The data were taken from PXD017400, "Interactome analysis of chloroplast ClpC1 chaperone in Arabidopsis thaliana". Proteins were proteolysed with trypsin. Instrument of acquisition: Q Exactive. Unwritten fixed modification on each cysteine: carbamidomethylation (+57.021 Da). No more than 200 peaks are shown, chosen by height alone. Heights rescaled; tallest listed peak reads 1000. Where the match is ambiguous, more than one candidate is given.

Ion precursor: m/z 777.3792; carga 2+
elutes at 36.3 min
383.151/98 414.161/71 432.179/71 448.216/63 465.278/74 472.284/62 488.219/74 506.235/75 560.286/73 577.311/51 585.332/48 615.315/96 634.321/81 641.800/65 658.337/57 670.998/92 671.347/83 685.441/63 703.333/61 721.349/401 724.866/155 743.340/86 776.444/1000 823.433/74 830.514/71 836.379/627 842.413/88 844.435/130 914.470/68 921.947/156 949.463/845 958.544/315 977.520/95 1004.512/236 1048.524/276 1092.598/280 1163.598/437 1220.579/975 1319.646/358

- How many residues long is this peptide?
  Peptide length = 15 residues.

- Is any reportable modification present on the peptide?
  No modifications to list.

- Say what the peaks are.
  y4 448.216
b5-H2O 488.219
y6 634.321
y7-H2O 703.333
y7 721.349
y8 836.379
y9 949.463
y10 1048.524
y12 1220.579
y13 1319.646

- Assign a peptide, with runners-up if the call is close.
  SFVGDVIDSSVGDTR [0.99]

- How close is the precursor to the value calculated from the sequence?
  m/z (calc) = 777.3757; error = +4.5 ppm.